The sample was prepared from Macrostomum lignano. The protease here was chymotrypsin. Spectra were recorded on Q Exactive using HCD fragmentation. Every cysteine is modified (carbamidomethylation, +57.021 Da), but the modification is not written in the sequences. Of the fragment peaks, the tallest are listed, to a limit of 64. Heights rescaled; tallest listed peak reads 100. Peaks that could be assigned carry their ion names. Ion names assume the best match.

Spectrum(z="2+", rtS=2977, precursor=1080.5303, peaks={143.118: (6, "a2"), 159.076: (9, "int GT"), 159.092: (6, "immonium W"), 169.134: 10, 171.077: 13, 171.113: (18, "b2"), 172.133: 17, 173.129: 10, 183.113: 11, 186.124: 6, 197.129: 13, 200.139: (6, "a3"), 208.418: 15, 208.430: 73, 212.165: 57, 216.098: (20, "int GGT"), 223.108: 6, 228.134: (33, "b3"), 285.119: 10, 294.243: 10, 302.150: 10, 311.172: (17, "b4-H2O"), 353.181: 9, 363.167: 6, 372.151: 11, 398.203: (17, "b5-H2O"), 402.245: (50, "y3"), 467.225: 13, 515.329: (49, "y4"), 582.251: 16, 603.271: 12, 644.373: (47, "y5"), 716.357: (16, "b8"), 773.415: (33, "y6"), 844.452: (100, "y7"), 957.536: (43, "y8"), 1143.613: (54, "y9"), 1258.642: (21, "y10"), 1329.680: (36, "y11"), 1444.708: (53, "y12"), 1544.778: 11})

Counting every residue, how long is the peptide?
20 amino acid residues.

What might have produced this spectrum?
LGGTSSNVDADWIAEEIRNL
Confidence in the match: 0.99
Alternative assignments: nothing close

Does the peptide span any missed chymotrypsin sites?
The enzyme failed to cut after L1 and W12, giving a count of 2.

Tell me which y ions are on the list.
y3, y4, y5, y6, y7, y8, y9, y10, y11 and y12.

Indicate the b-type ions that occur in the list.
b2, b3 and b8.